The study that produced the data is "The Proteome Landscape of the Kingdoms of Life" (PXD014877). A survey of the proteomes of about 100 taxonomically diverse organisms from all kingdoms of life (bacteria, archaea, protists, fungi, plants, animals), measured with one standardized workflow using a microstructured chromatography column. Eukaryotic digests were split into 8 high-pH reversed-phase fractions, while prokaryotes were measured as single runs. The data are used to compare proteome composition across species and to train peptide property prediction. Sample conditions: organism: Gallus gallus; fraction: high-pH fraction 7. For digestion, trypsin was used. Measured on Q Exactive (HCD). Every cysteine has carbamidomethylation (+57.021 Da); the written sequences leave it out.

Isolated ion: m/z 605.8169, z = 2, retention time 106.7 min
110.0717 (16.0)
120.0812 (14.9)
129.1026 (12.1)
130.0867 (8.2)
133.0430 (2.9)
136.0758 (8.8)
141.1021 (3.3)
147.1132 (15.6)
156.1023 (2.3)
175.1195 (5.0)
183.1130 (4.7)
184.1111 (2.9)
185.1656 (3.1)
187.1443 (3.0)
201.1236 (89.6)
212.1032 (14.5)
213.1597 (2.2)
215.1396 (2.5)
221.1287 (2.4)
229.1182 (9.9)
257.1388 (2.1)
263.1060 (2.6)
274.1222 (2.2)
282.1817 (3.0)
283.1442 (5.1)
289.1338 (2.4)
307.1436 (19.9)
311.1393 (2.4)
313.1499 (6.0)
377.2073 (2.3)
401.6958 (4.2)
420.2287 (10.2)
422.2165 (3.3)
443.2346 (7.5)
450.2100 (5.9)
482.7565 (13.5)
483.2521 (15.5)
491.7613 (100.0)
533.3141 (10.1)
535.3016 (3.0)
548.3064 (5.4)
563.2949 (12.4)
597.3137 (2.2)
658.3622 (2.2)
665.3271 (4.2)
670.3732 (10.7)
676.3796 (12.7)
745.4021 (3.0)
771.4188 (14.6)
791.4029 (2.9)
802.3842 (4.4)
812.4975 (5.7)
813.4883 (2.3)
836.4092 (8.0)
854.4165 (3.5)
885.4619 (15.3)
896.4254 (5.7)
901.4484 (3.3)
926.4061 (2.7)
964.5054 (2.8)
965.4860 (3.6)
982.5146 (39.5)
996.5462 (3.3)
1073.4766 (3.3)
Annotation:
110.0717 → imm H
129.1026 → y1-H2O
130.0867 → y1-NH3
133.0430 → imm C(cam)
147.1132 → y1
201.1236 → a2
212.1032 → internal PN
229.1182 → b2
274.1222 → internal LC
289.1338 → y2-H2O
307.1436 → y2
313.1499 → internal PNT
377.2073 → y6-H2O²⁺
420.2287 → y3
443.2346 → y7²⁺
450.2100 → internal PNTH
482.7565 → y8-H2O²⁺
483.2521 → y8-NH3²⁺
491.7613 → y8²⁺
533.3141 → y4
548.3064 → y9²⁺
563.2949 → internal PNTHL
670.3732 → y5
676.3796 → internal PNTHLL
771.4188 → y6
791.4029 → b7
885.4619 → y7
964.5054 → y8-H2O
965.4860 → y8-NH3
982.5146 → y8
Plausible peptides: {"DLPNTHLLCK": "near certain, 99%"}
Modifications: only the fixed ones | Theoretical neutral mass: 1209.6176 Da | Error: +1.4 ppm | Cleavages seen: 9 of 9 | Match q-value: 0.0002 | Peptide ends: one end was not made by the enzyme | Residues whose order the peaks leave open: none